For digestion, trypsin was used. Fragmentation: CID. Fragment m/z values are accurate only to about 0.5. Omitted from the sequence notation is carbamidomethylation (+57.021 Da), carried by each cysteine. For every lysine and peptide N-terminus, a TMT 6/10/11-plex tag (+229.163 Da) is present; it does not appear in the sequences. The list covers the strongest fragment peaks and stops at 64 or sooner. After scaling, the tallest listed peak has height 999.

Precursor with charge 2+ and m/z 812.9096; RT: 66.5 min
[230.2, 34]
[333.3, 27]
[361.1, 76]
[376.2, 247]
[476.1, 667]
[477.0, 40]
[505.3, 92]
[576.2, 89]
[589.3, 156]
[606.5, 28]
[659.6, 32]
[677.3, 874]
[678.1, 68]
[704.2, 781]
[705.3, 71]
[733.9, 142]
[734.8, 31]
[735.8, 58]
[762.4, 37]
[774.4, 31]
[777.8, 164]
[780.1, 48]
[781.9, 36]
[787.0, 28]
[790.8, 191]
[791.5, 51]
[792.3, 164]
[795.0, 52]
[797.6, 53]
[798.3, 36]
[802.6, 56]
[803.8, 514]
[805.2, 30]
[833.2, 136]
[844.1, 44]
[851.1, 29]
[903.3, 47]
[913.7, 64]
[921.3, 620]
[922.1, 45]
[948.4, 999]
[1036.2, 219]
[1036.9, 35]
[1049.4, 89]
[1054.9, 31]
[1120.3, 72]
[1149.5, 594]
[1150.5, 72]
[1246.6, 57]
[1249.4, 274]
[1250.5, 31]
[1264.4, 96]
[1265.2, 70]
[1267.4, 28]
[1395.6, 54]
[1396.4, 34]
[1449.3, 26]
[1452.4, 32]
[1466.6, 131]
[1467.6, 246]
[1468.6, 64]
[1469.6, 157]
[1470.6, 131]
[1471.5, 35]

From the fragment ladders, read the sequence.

The precursor ion at m/z 812.9096 carries charge 2+, so its neutral mass is 1623.805 Da.

Start at 19.018 (water plus a proton) and follow the y series from the C-terminus:
y1 376.2: +357.2 = K(+229.16)
y2 505.3: +129.1 = E
y3 576.2: +70.9 = A
y4 677.3: +101.1 = T
y5 792.3: +115.0 = D
y6 921.3: +129.0 = E
y7 1036.2: +114.9 = D
y8 1149.5: +113.3 = L/I
y9 1264.4: +114.9 = D
Gap from the last y ion to MH+: 360.4 = M with the terminal +229.16

From a start of one proton (1.007), the b ions read from the N-terminal end:
b1 361.1: +360.1 = M with the terminal +229.16
b2 476.1: +115.0 = D
b3 589.3: +113.2 = L/I
b4 704.2: +114.9 = D
b5 833.2: +129.0 = E
b6 948.4: +115.2 = D
b7 1049.4: +101.0 = T
b8 1120.3: +70.9 = A
b9 1249.4: +129.1 = E
Subtract the last b ion from the whole peptide (MH+, less water): 357.4 = K(+229.16)

The peptide comes out as MDIDEDTAEK, calculated mass 1623.807 Da. The masses do not tell L from I, so that choice is not read from the ladders.

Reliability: 0.99
Ion assignments: 361.1 -> b1, 376.2 -> y1, 476.1 -> b2, 477.0 -> b2 isotope, 505.3 -> y2, 576.2 -> y3, 589.3 -> b3, 677.3 -> y4, 678.1 -> y4 isotope, 704.2 -> b4, 705.3 -> b4 isotope, 774.4 -> y5-H2O, 792.3 -> y5, 803.8 -> parent-H2O++, 833.2 -> b5, 903.3 -> y6-H2O, 921.3 -> y6, 922.1 -> y6 isotope, 948.4 -> b6, 1036.2 -> y7, 1049.4 -> b7, 1120.3 -> b8, 1149.5 -> y8, 1150.5 -> y8 isotope, 1246.6 -> y9-H2O, 1249.4 -> b9, 1250.5 -> b9 isotope, 1264.4 -> y9, 1265.2 -> y9 isotope